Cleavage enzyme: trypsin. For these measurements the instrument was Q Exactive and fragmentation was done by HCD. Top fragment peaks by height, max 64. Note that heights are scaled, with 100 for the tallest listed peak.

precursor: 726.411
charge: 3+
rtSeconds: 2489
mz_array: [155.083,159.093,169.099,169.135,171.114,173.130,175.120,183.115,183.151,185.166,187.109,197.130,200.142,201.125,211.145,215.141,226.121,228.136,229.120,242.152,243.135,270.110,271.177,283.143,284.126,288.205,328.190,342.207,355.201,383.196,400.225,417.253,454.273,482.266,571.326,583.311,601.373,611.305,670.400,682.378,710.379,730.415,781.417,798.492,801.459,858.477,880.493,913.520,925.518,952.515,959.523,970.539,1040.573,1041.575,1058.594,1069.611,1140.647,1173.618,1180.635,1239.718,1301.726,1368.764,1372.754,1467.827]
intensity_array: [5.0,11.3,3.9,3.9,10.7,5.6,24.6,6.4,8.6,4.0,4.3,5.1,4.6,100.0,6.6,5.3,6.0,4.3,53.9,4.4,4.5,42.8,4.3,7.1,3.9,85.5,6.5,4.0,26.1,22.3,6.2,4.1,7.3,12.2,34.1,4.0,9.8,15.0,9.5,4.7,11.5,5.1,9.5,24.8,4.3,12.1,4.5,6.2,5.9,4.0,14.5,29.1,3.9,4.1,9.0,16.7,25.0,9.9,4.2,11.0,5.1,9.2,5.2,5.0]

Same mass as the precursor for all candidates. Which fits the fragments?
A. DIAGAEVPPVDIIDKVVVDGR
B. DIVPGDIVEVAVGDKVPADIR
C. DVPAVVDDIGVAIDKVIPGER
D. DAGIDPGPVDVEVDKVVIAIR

B: DIVPGDIVEVAVGDKVPADIR. Matched b and y ions stand at 2 for A, 17 for B, 7 for C and 2 for D.

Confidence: fairly high, 85%
Could also be: DIVPGDIVEVAVGDKVPADLR (very low, 10%)
Assigned peaks (first sequence): 201.13 a2, 288.21 y2, 229.12 b2, 270.11 PGD internal, 571.33 y5, 970.54 y9, 1140.65 y11, 798.49 y7, 175.12 y1, 383.20 PGDI internal, 1069.61 y10, 611.31 PGDIVE internal, 482.27 b5, 710.38 b7, 1239.72 y12, 670.40 y6, 1368.76 y13, 454.27 a5, 328.19 b3, 913.52 y8, 400.23 VGDK internal, 925.52 y18²⁺, 197.13 VP internal, 1467.83 y14, 155.08 PG internal, 271.18 y2-NH3, 228.14 AVG internal, 342.21 IVE internal, 284.13 PAD internal, 169.14 VP-CO internal, 169.10 PA internal
Probably mixed in: GLVSSDELAKDVTGAEALLER [z=3] - 171.11 b2, 417.25 y3, 601.37 y5, 730.42 y6, 801.46 y7, 858.48 y8, 959.52 y9, 1058.59 y10, 1173.62 y11, 1301.73 y12, 1372.75 y13